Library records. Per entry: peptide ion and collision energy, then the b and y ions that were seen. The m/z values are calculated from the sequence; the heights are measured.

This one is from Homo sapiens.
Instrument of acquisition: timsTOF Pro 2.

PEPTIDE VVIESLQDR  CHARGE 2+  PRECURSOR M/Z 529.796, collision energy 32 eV
290.146	13	y2
312.228	11	b3
418.204	26	y3
528.303	9	b5
531.289	22	y4
618.321	80	y5
641.387	13	b6
747.363	55	y6
860.447	100	y7
959.516	22	y8

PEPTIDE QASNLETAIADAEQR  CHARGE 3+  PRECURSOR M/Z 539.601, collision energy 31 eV
401.178	43	b4
432.220	30	y3
503.257	34	y4
514.262	23	b5
618.284	55	y5
643.305	19	b6
689.321	100	y6
709.350	16	y13++
744.352	18	b7
802.405	27	y7
815.389	45	b8
873.442	29	y8
974.490	16	y9
1103.533	18	y10
1114.537	22	b11

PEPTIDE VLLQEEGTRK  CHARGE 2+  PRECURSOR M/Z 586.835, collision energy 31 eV
326.244	27	b3
454.302	23	b4
461.283	33	y4
583.345	50	b5
590.326	37	y5
712.388	32	b6
719.368	59	y6
769.409	27	b7
847.427	100	y7
960.511	51	y8
1026.558	31	b9
1073.595	13	y9

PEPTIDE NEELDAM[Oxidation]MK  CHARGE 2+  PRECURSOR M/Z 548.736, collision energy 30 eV
244.093	16	b2
278.153	19	y2
373.135	21	b3
425.189	19	y3
486.219	6	b4
496.226	14	y4
601.246	13	b5
611.253	100	y5
672.284	29	b6
724.337	60	y6
819.319	13	b7
853.379	90	y7
982.422	13	y8

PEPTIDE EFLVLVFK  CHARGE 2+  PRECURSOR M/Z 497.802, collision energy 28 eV
277.118	20	b2
294.181	27	y2
390.202	19	b3
393.250	24	y3
506.334	52	y4
605.402	100	y5
718.486	57	y6
865.555	31	y7

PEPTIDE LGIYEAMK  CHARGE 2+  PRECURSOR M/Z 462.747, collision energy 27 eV
349.190	16	y3
478.233	16	y4
641.296	35	y5
647.340	10	b6
754.380	27	y6
811.402	100	y7

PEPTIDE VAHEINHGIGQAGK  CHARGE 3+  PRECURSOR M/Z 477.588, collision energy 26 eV
308.172	28	b3
384.212	33	y8++
401.204	29	b7++
403.230	55	y4
429.714	34	b8++
437.214	66	b4
460.251	60	y5
486.257	51	b9++
497.775	64	y10++
514.767	30	b10++
562.296	76	y11++
573.336	54	y6
578.797	59	b11++
614.315	34	b12++
630.357	46	y7
630.826	51	y12++
642.826	45	b13++
664.341	41	b6
666.344	100	y13++
767.416	36	y8
801.400	48	b7
858.422	48	b8
881.459	14	y9
994.543	14	y10
1123.585	34	y11

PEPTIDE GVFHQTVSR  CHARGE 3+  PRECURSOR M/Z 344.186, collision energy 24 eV
262.151	44	y2
285.145	26	b5++
361.219	25	y3
364.196	13	y6++
437.730	36	y7++
462.267	71	y4
569.283	5	b5
590.326	100	y5
670.331	24	b6
727.385	35	y6

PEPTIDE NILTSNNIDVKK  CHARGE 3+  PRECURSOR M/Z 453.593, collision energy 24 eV
228.134	9	b2
275.208	11	y2
341.218	5	b3
374.276	18	y3
415.740	13	y7++
442.266	12	b4
459.256	5	y8++
489.303	53	y4
509.780	54	y9++
566.322	100	y10++
602.387	21	y5
606.833	7	b11++
622.864	7	y11++
643.341	8	b6
716.430	20	y6
757.384	4	b7
830.473	21	y7
917.505	47	y8
985.495	2	b9
1018.553	14	y9
1131.637	4	y10

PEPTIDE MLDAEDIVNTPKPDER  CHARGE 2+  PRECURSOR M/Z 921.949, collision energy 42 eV
304.162	64	y2
360.159	71	b3
516.241	54	y4
560.238	58	b5
675.265	76	b6
741.389	100	y6
788.349	78	b7
887.418	29	b8
956.480	64	y8
1055.548	100	y9
1102.509	12	b10
1168.632	60	y10
1539.736	62	b14

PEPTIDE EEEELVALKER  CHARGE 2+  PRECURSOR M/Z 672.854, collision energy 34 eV
259.092	74	b2
388.135	84	b3
432.257	97	y3
517.178	62	b4
545.341	37	y4
616.378	77	y5
630.262	59	b5
715.446	98	y6
729.330	86	b6
800.367	44	b7
828.530	100	y7
913.451	30	b8
957.573	41	y8
1086.615	59	y9

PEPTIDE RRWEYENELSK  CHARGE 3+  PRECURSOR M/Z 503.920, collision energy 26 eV
234.145	31	y2
347.229	27	y3
396.201	39	b5++
460.722	35	b6++
517.744	30	b7++
582.265	100	b8++
590.314	10	y5
638.807	55	b9++
677.325	23	y10++
682.323	27	b10++
719.357	42	y6
791.395	27	b5
882.420	24	y7
920.437	22	b6
1011.463	16	y8
1034.480	33	b7
1163.523	27	b8